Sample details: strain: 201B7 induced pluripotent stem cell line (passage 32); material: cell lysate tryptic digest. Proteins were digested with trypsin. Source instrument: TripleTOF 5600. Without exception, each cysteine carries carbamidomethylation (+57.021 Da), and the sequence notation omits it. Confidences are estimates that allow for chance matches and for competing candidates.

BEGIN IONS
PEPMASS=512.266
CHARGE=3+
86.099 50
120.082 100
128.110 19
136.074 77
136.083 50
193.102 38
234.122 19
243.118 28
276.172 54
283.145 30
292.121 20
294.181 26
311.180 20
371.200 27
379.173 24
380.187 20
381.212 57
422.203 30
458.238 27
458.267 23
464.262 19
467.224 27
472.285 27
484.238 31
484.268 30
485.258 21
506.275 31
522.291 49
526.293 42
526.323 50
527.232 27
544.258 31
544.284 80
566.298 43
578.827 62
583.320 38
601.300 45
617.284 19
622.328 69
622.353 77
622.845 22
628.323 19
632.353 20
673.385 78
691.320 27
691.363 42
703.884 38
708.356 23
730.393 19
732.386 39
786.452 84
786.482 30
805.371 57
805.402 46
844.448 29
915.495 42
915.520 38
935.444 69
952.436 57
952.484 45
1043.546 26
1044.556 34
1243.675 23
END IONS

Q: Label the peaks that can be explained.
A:
  86.10 L/I immonium
  120.08 F immonium
  136.07 Y immonium
  506.28 prec-H2O 3+
  522.29 y_8 2+
  578.83 y_9 2+
  622.35 y_10 2+
  673.39 y_5
  703.88 y_11 2+
  732.39 y_12 2+
  786.45 y_6
  915.50 y_7
  1043.55 y_8
  1044.56 y_8 iso1
  1243.68 y_10

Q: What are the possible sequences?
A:
  AGYSLQELFHLTR (secure)

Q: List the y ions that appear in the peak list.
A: y5, y6, y7, y8, y9, y10, y11 and y12.

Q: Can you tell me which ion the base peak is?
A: What appears at m/z 120.082 is F immonium, namely the immonium ion of phenylalanine.